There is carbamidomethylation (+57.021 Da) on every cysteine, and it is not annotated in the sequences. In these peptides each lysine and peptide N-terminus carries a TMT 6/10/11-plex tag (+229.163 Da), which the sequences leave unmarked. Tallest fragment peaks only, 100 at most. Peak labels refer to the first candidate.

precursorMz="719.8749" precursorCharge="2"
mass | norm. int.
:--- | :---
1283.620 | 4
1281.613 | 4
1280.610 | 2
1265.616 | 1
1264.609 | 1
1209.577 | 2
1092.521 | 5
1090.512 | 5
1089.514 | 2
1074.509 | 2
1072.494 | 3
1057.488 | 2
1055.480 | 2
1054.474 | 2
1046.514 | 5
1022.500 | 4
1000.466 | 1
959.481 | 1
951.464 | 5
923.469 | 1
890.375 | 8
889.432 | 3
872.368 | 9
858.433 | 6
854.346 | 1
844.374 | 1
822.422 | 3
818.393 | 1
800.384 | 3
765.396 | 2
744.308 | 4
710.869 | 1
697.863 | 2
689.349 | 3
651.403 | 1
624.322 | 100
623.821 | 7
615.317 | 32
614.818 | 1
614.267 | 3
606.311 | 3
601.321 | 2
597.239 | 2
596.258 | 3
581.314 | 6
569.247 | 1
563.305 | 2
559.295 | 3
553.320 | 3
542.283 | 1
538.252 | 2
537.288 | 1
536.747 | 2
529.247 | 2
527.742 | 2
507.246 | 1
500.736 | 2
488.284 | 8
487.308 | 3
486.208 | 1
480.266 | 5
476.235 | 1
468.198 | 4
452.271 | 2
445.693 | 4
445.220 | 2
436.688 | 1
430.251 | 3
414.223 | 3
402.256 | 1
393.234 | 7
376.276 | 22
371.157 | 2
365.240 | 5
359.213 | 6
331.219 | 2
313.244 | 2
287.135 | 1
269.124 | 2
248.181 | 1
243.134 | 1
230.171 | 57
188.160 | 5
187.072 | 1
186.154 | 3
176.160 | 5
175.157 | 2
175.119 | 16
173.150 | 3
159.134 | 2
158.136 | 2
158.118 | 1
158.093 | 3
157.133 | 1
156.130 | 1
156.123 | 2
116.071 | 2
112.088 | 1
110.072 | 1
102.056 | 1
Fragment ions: y1 +R (175.119) | y4 +ALE (488.284) | y8 (858.433) | y9 +T (959.481) | y10 +S (1046.514) | b1 +Y (393.234) | b2 +S (480.266) | b3 +T (581.314) | b5 +PS (765.396) | b6 +G (822.422) | b7 +E (951.464) | b8 +A (1022.500) | y1-17 (158.093) | y2-17 (287.135) | b3-18 (563.305) | a1 (365.240) | a2 (452.271) | a3 (553.320) | a7 (923.469) | precursor-18^2 (710.869) | imm(E) (102.056) | imm(R-17) (112.088) | whole tag (230.171)
Possible peptides:
- YSTPSGEALER | very high
Modified residues: only the fixed ones
Molecular formula: C59[13C]4H100N15[15N]O22
Monoisotopic mass: 1437.7303 Da
Error: +3.5 ppm
Cleavages seen: 8 of 10
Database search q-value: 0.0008
Order taken from the database: P4-S5, L9-E10

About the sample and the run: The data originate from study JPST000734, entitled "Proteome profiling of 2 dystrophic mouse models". Sample source (organism): Mus musculus. The sample: strain: C57BL/6 background; material: tibialis anterior muscle; health: mixed: healthy and Duchenne muscular dystrophy models; time: 80 weeks of age; multiplexed genotypes: wild type, mdx, mdx52 (3 mice each); fraction: IEF fraction 54. Enzymatic digestion was performed using trypsin. Instrument: Q Exactive; fragmentation: HCD.